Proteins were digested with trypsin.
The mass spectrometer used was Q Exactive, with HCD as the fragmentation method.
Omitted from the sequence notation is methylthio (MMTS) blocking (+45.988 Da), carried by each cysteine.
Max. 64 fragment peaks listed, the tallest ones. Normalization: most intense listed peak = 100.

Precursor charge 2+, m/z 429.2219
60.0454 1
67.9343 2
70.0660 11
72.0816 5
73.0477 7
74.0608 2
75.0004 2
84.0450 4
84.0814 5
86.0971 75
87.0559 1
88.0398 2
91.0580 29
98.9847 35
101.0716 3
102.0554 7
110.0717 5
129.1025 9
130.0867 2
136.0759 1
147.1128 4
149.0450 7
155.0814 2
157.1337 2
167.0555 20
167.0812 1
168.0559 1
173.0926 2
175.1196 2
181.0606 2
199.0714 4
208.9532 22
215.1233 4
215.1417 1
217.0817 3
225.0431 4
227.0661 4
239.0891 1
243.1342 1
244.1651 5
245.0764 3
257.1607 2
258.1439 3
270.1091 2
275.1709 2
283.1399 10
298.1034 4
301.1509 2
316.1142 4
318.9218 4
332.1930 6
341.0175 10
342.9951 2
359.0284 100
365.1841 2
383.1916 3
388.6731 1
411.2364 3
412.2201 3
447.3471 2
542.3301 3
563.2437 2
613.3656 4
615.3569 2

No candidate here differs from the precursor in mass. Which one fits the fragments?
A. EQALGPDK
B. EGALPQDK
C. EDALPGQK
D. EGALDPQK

C, sequence EDALPGQK.

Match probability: 99%
Peaks accounted for: y1 = 147.1128; y2 = 275.1709; y3 = 332.1930; y4++ = 215.1233; y5 = 542.3301; y6 = 613.3656; b2 = 245.0764; b3 = 316.1142; y1-H2O = 129.1025; y1-NH3 = 130.0867; y2-H2O = 257.1607; y2-NH3 = 258.1439; y4-H2O = 411.2364; y4-NH3 = 412.2201; b2-H2O = 227.0661; b3-H2O = 298.1034; a1 = 102.0554; a2 = 217.0817; PGQ internal = 283.1399; imm(P) = 70.0660; imm(E-H2O) = 84.0450; imm(K-NH3) = 84.0814; imm(L/I) = 86.0971; imm(D) = 88.0398; imm(Q) = 101.0716